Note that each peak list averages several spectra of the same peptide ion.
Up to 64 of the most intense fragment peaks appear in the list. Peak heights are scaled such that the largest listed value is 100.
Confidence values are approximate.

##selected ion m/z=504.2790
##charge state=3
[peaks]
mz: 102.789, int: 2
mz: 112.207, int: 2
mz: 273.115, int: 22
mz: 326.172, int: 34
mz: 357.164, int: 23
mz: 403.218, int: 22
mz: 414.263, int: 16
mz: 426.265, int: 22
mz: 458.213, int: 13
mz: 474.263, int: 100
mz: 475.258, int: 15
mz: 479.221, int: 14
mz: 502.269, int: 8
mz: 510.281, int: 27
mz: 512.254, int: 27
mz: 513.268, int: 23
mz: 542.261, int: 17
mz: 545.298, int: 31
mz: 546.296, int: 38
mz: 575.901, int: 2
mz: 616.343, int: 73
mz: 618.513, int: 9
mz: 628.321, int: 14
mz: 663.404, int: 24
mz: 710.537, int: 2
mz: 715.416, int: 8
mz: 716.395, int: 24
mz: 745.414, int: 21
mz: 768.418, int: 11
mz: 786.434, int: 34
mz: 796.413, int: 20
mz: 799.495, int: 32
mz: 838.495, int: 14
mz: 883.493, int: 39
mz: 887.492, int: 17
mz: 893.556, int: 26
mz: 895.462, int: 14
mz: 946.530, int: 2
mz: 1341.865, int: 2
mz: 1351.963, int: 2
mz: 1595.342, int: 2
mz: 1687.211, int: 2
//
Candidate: ADLASGLPAVAAALDR (99%)
Modifications: none; Elemental formula: C65H111N19O22; Monoisotopic mass: 1509.8151 Da; Matched intensity: 49%; Stretches of unproven order: A1-S5, G6-L7, L14-R16
Fragment matches: 273.115 y(2)-NH3; 403.218 y(3); 458.213 b(5); 474.263 y(4); 475.258 y(4) 13C; 545.298 y(5); 616.343 y(6); 628.321 b(7); 715.416 y(7); 768.418 y(8)-H2O; 786.434 y(8); 796.413 b(9); 883.493 y(9); 895.462 b(10)

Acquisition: Origin (species): Zea mays. Fragmentation type: CID.